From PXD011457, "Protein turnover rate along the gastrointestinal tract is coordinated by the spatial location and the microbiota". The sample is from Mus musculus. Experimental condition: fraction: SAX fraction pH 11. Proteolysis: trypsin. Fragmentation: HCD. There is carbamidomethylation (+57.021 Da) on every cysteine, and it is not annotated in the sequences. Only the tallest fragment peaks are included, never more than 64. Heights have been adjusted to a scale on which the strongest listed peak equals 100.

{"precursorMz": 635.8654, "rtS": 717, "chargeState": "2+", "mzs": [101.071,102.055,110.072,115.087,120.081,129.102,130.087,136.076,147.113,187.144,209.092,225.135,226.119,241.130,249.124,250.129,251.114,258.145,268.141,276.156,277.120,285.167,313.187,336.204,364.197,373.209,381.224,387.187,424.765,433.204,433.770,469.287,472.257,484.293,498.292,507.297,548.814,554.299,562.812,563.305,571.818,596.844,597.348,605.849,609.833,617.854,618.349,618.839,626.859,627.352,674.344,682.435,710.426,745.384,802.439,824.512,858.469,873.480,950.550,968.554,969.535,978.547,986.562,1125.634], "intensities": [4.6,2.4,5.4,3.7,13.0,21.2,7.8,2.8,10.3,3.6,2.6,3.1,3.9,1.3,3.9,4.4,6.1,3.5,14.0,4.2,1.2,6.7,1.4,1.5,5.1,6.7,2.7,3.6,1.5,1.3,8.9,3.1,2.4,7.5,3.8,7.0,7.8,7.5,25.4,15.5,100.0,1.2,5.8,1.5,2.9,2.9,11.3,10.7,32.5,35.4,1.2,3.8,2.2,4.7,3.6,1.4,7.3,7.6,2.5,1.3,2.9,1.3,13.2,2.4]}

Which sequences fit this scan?
QRLAQIREEK
Probability correct: 0.99

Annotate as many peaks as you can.
101.071 -> a1, 102.055 -> E immonium, 129.102 -> y1-H2O, 130.087 -> y1-NH3, 147.113 -> y1, 258.145 -> y2-H2O, 268.141 -> b2-NH3, 276.156 -> y2, 285.167 -> b2, 313.187 -> internal-LAQ, 381.224 -> b3-NH3, 387.187 -> y3-H2O, 424.765 -> b7-H2O^2, 433.770 -> b7^2, 469.287 -> b4, 498.292 -> b8^2, 554.299 -> b9-NH3^2, 562.812 -> b9^2, 597.348 -> b5, 626.859 -> parent-H2O^2, 627.352 -> parent-NH3^2, 682.435 -> a6, 710.426 -> b6, 802.439 -> y6, 873.480 -> y7, 968.554 -> y8-H2O, 969.535 -> y8-NH3, 978.547 -> b8-NH3, 986.562 -> y8, 1125.634 -> y9-NH3